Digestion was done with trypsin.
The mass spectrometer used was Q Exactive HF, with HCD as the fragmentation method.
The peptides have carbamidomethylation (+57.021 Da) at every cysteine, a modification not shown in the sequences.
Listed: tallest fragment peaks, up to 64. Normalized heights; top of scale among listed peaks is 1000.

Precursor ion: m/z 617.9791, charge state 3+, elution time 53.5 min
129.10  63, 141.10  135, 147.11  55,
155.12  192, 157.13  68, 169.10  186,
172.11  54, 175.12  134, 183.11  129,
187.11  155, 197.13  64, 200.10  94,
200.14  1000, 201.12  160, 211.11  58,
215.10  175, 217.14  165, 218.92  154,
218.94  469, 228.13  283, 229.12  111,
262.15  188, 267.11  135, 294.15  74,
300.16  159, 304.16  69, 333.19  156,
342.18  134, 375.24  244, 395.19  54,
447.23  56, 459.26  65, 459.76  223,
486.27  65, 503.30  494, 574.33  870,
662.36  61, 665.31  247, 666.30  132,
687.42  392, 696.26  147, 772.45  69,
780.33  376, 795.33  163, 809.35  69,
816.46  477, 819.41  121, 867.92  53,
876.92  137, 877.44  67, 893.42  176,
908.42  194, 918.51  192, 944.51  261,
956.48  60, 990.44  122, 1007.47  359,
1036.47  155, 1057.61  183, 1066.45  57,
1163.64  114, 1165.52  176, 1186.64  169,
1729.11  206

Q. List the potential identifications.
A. {"VDGQEHELQELAQISR": "99%"}

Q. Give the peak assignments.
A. {"y5": 574.33, "y4": 503.30, "y7": 816.46, "y6": 687.42, "y8": 944.51, "y3": 375.24, "b8": 908.42, "y2": 262.15, "y9": 1057.61, "b10": 1165.52, "b2": 215.10, "y10": 1186.64, "b7": 795.33, "int(IS)": 201.12, "a2": 187.11, "b9": 1036.47, "y15++": 876.92, "int(EH)": 267.11, "y1": 175.12, "int(IS-H2O)": 183.11, "y14++": 819.41, "int(AQ)": 200.10, "y4-NH3": 486.27, "y11++": 662.36, "y15-H2O++": 867.92}